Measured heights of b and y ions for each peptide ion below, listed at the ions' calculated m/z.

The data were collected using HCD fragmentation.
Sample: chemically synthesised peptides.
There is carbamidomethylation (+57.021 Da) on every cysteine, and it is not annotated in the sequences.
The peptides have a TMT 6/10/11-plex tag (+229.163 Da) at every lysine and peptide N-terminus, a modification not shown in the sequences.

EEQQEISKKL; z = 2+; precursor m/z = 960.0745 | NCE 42
359.213 ... 87 b1
488.255 ... 81 b2
489.360 ... 47 y2
523.871 ... 5 y5^2
616.314 ... 52 b3
715.898 ... 10 b8^2
744.373 ... 53 b4
780.972 ... 5 y9^2
846.618 ... 29 y3
873.415 ... 100 b5
894.527 ... 15 b9^2
933.650 ... 57 y4
986.499 ... 33 b6
1046.734 ... 20 y5
1073.531 ... 17 b7
1175.776 ... 13 y6
1303.835 ... 8 y7
1560.936 ... 5 y9

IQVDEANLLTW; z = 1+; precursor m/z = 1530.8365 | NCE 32
306.145 ... 1 y2
343.254 ... 15 b1
471.313 ... 27 b2
570.381 ... 17 b3
685.408 ... 58 b4
814.451 ... 44 b5
885.488 ... 44 b6
999.531 ... 100 b7
1112.615 ... 86 b8
1225.699 ... 59 b9
1326.747 ... 21 b10

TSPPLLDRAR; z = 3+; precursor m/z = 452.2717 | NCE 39
175.119 ... 17 y1
201.632 ... 18 y3^2
246.156 ... 13 y2
259.146 ... 2 y4^2
315.688 ... 2 y5^2
331.218 ... 13 b1
372.230 ... 1 y6^2
402.257 ... 10 y3
418.250 ... 100 b2
420.756 ... 12 y7^2
469.283 ... 17 y8^2
512.799 ... 8 y9^2
515.303 ... 2 b3
517.284 ... 2 y4
555.329 ... 2 b8^2
612.355 ... 3 b4
630.368 ... 3 y5
725.440 ... 7 b5
743.452 ... 2 y6
840.505 ... 5 y7
937.558 ... 2 y8
953.551 ... 2 b7

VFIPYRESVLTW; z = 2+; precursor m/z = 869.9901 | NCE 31
205.097 ... 13 y1
306.145 ... 21 y2
329.239 ... 46 b1
476.307 ... 45 b2
503.308 ... 9 b6^2
589.391 ... 75 b3
611.345 ... 8 b8^2
660.879 ... 16 b9^2
717.421 ... 53 b10^2
767.945 ... 59 b11^2
849.507 ... 9 b5
1150.589 ... 100 y9
1263.673 ... 27 y10
1320.751 ... 10 b9
1410.742 ... 93 y11
1433.835 ... 19 b10

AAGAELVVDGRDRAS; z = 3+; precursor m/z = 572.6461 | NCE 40
106.050 ... 2 y1
301.207 ... 11 b1
302.662 ... 1 y5^2
331.172 ... 100 y6^2
333.188 ... 20 y3
372.244 ... 7 b2
388.686 ... 9 y7^2
429.266 ... 11 b3
438.220 ... 4 y8^2
448.215 ... 8 y4
487.754 ... 2 y9^2
500.303 ... 28 b4
544.296 ... 20 y10^2
629.346 ... 94 b5
634.862 ... 2 b11^2
661.338 ... 10 y6
672.847 ... 4 y13^2
692.375 ... 9 b12^2
708.365 ... 8 y14^2
742.430 ... 48 b6
776.365 ... 2 y7
841.498 ... 14 b7
875.433 ... 1 y8
940.567 ... 2 b8
1055.593 ... 10 b9

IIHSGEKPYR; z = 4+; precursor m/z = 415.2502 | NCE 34
175.119 ... 15 y1
297.202 ... 14 b3^2
338.182 ... 1 y2
340.718 ... 5 b4^2
343.254 ... 63 b1
369.229 ... 2 b5^2
396.750 ... 16 y4^2
401.554 ... 6 y8^3
408.589 ... 5 b7^3
433.750 ... 3 b6^2
435.235 ... 13 y3
456.338 ... 90 b2
461.271 ... 6 y5^2
489.782 ... 33 y6^2
495.294 ... 6 b9^3
533.298 ... 100 y7^2
593.397 ... 2 b3
601.828 ... 7 y8^2
612.379 ... 1 b7^2
658.370 ... 1 y9^2

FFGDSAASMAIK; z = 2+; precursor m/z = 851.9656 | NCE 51
376.276 ... 53 y1
377.239 ... 76 b1
489.360 ... 14 y2
524.307 ... 24 b2
560.397 ... 7 y3
581.328 ... 13 b3
696.355 ... 100 b4
783.387 ... 39 b5
854.425 ... 26 b6
925.462 ... 13 b7
1012.494 ... 8 b8

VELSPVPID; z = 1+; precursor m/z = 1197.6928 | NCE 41
247.129 ... 3 y2
329.239 ... 32 b1
344.182 ... 7 y3
458.281 ... 100 b2
571.365 ... 36 b3
658.397 ... 33 b4
755.450 ... 5 b5
854.518 ... 2 b6

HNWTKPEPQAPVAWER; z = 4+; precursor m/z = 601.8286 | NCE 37
175.119 ... 23 y1
241.140 ... 3 b2^2
304.162 ... 3 y2
334.179 ... 7 b3^2
367.229 ... 15 b1
375.891 ... 11 b5^3
379.203 ... 18 y6^2
384.703 ... 3 b4^2
451.256 ... 9 b7^3
481.272 ... 17 b2
483.607 ... 3 b8^3
490.241 ... 8 y3
526.293 ... 2 b9^3
549.972 ... 2 b10^3
561.278 ... 46 y4
563.332 ... 100 b5^2
611.858 ... 3 b6^2
660.346 ... 25 y5
667.351 ... 7 b3
676.380 ... 53 b7^2
724.906 ... 6 b8^2
757.399 ... 86 y6
768.399 ... 6 b4
788.935 ... 28 b9^2
818.954 ... 1 y12^2
824.454 ... 13 b10^2
828.436 ... 20 y7
956.495 ... 4 y8
1053.548 ... 6 y9
1125.657 ... 2 b5
1279.643 ... 2 y11

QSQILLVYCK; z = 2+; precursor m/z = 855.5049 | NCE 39
358.229 ... 80 b1
376.276 ... 53 y1
445.261 ... 39 b2
536.306 ... 56 y2
573.319 ... 100 b3
686.403 ... 74 b4
699.370 ... 73 y3
798.438 ... 40 y4
799.488 ... 78 b5
911.522 ... 28 y5
912.572 ... 57 b6
1011.640 ... 26 b7
1024.606 ... 24 y6
1137.690 ... 8 y7
1174.703 ... 6 b8
1265.749 ... 3 y8
1334.734 ... 2 b9
1352.781 ... 8 y9

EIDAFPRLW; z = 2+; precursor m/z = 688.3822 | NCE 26
205.097 ... 3 y1
318.181 ... 3 y2
359.213 ... 14 b1
472.297 ... 6 b2
529.795 ... 26 b7^2
571.335 ... 8 y4
586.337 ... 16 b8^2
587.324 ... 100 b3
658.361 ... 13 b4
718.404 ... 4 y5
789.441 ... 95 y6
805.429 ... 31 b5
904.468 ... 8 y7
1017.552 ... 14 y8

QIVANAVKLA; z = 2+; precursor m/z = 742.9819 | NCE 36
358.229 ... 100 b1
471.313 ... 67 b2
560.397 ... 44 y3
570.381 ... 51 b3
641.418 ... 27 b4
659.465 ... 21 y4
730.502 ... 18 y5
755.461 ... 22 b5
826.498 ... 28 b6
844.545 ... 18 y6
915.582 ... 23 y7
925.567 ... 25 b7
1014.651 ... 18 y8
1127.735 ... 10 y9

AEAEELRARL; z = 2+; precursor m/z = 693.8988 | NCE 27
288.203 ... 1 y2
301.207 ... 2 b1
359.240 ... 2 y3
430.250 ... 8 b2
479.277 ... 2 y8^2
628.351 ... 100 b9^2
630.330 ... 6 b4
757.468 ... 4 y6
759.372 ... 7 b5
957.548 ... 3 y8
1028.557 ... 2 b7